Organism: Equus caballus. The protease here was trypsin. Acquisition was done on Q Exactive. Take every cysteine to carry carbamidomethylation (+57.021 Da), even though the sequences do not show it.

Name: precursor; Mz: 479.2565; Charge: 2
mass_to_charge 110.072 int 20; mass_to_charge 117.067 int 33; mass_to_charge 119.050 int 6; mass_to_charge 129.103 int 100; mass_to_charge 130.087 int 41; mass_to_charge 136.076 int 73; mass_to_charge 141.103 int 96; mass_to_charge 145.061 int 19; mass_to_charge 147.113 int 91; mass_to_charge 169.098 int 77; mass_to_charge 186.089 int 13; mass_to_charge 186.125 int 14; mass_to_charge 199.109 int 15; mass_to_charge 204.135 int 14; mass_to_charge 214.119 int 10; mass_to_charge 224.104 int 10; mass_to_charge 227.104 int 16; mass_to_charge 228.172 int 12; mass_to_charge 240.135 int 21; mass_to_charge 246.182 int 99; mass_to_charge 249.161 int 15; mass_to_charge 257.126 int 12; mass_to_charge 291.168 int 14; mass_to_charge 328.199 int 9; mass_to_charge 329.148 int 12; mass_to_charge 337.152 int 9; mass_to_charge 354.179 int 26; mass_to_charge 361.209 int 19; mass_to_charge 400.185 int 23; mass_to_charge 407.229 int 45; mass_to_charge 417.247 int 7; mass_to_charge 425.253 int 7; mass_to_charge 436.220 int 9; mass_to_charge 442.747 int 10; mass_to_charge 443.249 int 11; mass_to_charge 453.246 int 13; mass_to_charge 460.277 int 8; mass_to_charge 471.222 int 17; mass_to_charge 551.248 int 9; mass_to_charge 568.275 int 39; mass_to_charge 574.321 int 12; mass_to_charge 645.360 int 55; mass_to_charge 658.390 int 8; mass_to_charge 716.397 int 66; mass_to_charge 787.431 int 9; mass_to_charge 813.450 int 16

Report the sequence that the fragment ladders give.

At charge 2+, a precursor m/z of 479.2565 gives a neutral mass of 956.498 Da.

y series, read from the C-terminus, starting from water plus a proton (19.018):
y1 147.113: +128.095 = K
y2 246.182: +99.069 = V
y3 361.209: +115.027 = D
y4 460.277: +99.068 = V
y5 574.321: +114.044 = N
y6 645.360: +71.039 = A
y7 716.397: +71.037 = A
y8 813.450: +97.053 = P
From: last y ion; to: whole peptide (MH+); difference: 144.06 = tentatively G + S, order unknown

The steps fix [144.06]PAANVDVK, where a mass stands for residues that they leave open.

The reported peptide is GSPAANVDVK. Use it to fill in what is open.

- GS: calculated 144.053, observed 144.06
Calculated mass 956.493 Da; observed 956.498 Da.

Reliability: near certain, 99%
Ions assigned: y1-H2O at 129.103, y2 at 246.182, int(PA-CO) at 141.103, y1 at 147.113, int(PA) at 169.098, y7 at 716.397, y6 at 645.360, y8++ at 407.229, y1-NH3 at 130.087, int(PAANVD) at 568.275, a2 at 117.067, int(PAAN) at 354.179, int(ANVD) at 400.185, int(PAA) at 240.135, y3 at 361.209, b2 at 145.061, y8 at 813.450, int(AN) at 186.089, int(PAANV) at 453.246, int(AAN) at 257.126, y5 at 574.321, int(NVD) at 329.148, y2-H2O at 228.172, y4-NH3 at 443.249, a3 at 214.119, b3-H2O at 224.104, y4 at 460.277